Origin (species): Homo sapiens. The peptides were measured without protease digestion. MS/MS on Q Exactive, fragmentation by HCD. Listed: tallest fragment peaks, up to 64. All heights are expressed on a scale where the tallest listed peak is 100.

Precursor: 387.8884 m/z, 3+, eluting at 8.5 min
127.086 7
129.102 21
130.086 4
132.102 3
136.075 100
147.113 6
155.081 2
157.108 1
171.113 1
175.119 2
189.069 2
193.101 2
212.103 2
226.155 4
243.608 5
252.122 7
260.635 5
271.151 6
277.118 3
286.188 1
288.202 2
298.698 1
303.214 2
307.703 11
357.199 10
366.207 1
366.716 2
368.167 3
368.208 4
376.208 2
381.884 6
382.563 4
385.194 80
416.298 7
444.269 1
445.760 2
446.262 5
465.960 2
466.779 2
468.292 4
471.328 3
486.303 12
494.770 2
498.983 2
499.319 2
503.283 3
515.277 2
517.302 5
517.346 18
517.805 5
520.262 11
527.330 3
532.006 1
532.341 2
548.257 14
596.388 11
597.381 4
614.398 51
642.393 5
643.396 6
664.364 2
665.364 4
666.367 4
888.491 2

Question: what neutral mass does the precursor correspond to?
First m/z − 1.00728, then × 3: 1160.643 Da.

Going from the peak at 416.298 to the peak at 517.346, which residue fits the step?
Delta = 101.048; match: threonine (T) (residue mass 101.048).

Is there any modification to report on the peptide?
Modifications to report: none.

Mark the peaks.
y1 = 147.113; y2 = 303.214; y3 = 416.298; y4 = 517.346; y5 = 614.398; y5^2 = 307.703; y8^2 = 503.283; b2 = 271.151; b3 = 385.194; b3^2 = 193.101; b4 = 548.257; y1-18 = 129.102; y1-17 = 130.086; y2-17 = 286.188; y5-18 = 596.388; y5-18^2 = 298.698; b3-17 = 368.167; a3 = 357.199; a4 = 520.262; precursor-18^3 = 381.884; int(PTIR) = 468.292; imm. Y = 136.075

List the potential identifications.
RNNYPTIRK [secure, 99%]

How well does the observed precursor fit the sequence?
Error in ppm: +1.7 (calculated m/z 387.8878).

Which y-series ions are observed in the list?
y1, y2, y3, y4, y5 and y8.